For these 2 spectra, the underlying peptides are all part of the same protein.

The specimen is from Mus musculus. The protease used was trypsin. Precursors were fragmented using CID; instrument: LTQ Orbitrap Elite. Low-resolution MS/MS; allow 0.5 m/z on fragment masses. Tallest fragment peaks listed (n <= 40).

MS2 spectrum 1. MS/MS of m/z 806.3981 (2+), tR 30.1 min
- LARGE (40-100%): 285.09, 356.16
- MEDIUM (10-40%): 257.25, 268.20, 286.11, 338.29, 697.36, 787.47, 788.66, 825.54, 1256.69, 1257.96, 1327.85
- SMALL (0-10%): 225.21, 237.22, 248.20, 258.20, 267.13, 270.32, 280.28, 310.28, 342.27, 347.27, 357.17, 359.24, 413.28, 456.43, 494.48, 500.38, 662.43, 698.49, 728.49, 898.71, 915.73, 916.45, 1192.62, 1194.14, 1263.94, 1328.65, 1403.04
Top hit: FHAPEDQPPVM[+15.9949]VTK
Assignment confidence: high
Identified fragments: y2 (248.20) | y3 (347.27) | y4 (494.48) | y7 (787.47) | y8 (915.73) | y11 (1256.69) | y12 (1327.85) | b2 (285.09) | b3 (356.16) | b6 (697.36) | b7 (825.54) | b7++ (413.28) | y8-NH3 (898.71) | b2-H2O (267.13) | b3-H2O (338.29) | a2 (257.25) | b3 iso1 (357.17) | b6 iso1 (698.49)

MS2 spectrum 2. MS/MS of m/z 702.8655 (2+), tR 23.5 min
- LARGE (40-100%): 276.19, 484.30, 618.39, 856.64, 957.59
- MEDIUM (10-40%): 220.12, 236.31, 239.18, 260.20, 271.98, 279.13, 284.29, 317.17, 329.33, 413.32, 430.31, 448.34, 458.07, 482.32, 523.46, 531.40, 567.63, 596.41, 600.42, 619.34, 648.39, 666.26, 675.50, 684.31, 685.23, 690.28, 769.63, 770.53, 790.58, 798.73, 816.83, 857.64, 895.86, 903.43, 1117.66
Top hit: M[+15.9949]QATTSPTSPVIR
Assignment confidence: high
Identified fragments: y4 (484.30) | y7 (769.63) | y8 (856.64) | y9 (957.59) | b2 (276.19) | b4 (448.34) | b11 (1117.66) | b3-H2O (329.33) | b4-H2O (430.31) | b5-H2O (531.40) | b6-H2O (618.39) | b9-H2O (903.43) | y7 iso1 (770.53) | y8 iso1 (857.64)

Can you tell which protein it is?
IQ domain-containing protein N (Iqcn, A0A1D5RMD1).

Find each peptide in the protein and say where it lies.
FHAPEDQPPVMVTK (154-167), MQATTSPTSPVIR (328-340).

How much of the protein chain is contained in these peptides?
The protein has 1437 residues and they cover 27 of them (2%).